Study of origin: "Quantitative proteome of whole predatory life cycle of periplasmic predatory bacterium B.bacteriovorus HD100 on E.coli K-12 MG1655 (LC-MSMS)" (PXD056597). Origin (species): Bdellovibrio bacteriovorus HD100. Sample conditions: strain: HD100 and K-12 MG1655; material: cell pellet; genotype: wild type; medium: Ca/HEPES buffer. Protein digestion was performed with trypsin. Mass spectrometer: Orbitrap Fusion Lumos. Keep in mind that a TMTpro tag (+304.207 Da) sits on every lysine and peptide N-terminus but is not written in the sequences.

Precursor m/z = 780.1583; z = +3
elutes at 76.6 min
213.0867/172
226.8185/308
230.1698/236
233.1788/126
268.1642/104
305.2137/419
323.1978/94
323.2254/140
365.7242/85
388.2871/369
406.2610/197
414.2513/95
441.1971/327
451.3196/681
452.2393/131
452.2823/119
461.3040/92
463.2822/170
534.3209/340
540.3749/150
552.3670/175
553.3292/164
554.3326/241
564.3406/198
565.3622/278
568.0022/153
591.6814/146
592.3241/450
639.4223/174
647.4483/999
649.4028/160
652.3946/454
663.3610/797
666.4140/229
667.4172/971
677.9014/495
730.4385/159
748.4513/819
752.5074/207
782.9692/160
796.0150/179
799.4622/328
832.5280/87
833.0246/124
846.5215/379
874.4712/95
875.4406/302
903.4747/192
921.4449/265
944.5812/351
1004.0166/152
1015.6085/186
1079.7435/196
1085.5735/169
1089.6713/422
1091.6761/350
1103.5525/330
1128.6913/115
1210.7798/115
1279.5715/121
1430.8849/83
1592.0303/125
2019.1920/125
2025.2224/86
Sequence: TGALTPVAIMKPVK (very high, 99%)
Modified residues: only the fixed ones; Formula: C89[13C]21H191N19[15N]6O26S; Source protein: DNA ligase (ligA, Q6MRL9); Protein positions: 354-367; Taxon: Bdellovibrio bacteriovorus
Assigned peaks:
m/z 268.1642: internal PVA
m/z 305.2137: whole tag
m/z 406.2610: b1
m/z 451.3196: y1
m/z 463.2822: b2
m/z 534.3209: b3
m/z 540.3749: y4(2+)
m/z 730.4385: b5-H2O
m/z 748.4513: b5
m/z 796.0150: y9(2+)
m/z 846.5215: b11(2+)
m/z 944.5812: b7
m/z 1015.6085: b8
m/z 1079.7435: y4
m/z 1128.6913: b9
m/z 1210.7798: y5